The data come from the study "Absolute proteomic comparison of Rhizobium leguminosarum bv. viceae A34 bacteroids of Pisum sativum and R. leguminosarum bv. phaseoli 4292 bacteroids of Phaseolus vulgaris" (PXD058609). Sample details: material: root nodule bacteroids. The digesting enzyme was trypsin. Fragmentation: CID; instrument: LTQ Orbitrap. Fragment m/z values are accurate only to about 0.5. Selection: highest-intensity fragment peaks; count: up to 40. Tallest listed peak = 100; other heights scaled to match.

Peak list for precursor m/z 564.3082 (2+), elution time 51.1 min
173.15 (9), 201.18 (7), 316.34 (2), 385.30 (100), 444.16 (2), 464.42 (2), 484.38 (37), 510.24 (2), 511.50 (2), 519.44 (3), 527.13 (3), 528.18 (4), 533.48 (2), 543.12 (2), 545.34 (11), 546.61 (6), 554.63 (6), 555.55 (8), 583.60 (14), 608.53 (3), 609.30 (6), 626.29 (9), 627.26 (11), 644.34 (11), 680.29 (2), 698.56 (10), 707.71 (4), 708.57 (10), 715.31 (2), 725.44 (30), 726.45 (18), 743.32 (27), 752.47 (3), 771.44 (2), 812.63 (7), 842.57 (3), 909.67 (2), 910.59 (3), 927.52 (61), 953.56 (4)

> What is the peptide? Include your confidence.
TVDNDVVPIR
Confidence in the match: high, 99%

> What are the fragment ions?
a2 173.15, b2 201.18, b3 316.34, y3 385.30, y8(2+) 464.42, y4 484.38, b5-NH3 528.18, b5 545.34, parent-H2O(2+) 555.55, y5 583.60, b6-H2O 626.29, b6-NH3 627.26, b6 644.34, y6 698.56, b7-H2O 725.44, b7-H2O M+1 726.45, b7 743.32, y7 812.63, y8-H2O 909.67, y8-NH3 910.59, y8 927.52, b9 953.56

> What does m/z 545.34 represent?
m/z 545.34, ion b5, the first 5 residues (TVDND), charge 1+.

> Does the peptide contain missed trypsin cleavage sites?
No missed sites.

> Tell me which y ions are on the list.
y3, y4, y5, y6, y7 and y8.

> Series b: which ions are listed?
b2, b3, b5, b6, b7 and b9.